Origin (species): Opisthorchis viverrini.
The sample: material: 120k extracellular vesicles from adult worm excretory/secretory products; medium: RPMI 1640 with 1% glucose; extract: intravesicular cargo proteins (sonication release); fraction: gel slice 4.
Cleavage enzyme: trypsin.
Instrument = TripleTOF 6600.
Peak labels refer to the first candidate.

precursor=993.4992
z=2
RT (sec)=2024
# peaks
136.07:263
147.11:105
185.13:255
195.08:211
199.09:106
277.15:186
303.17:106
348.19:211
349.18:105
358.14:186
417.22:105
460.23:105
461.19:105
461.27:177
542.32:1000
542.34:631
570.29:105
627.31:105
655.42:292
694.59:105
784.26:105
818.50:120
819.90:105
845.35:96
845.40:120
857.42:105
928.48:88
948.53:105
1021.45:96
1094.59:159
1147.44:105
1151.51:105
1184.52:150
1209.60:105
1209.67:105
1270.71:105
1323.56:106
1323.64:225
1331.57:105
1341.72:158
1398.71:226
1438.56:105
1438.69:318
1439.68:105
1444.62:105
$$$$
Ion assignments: 147.11 is y1+, 542.32 is y6+, 655.42 is y7+, 818.50 is y8+, 1094.59 is y10+, 1209.60 is y11+, 1323.64 is y12+, 1438.69 is y13+, 819.90 is y15++, 185.13 is b2+, 348.19 is b3+, 461.27 is b4+, 1331.57 is b11+, 1444.62 is b12+, 1021.45 is b9-H2O+, 1151.51 is b10-NH3+, 277.15 is internal-LY, 136.07 is immonium Y, 1439.68 is y13+ M+1
Ranked matches:
  ALYLSDNDFEYLPAGIGK 99%
Molecular formula: C92H136N20O29 | Calculated monoisotopic mass: 1984.9782 Da | Explained intensity: 52% | Source protein: Leucine Rich repeat-containing domain protein (X801_10753, A0A1S8WGA4) | Measured neutral mass: 1984.984 Da | Order taken from the database: A1-L2, F9-E10, P13-G17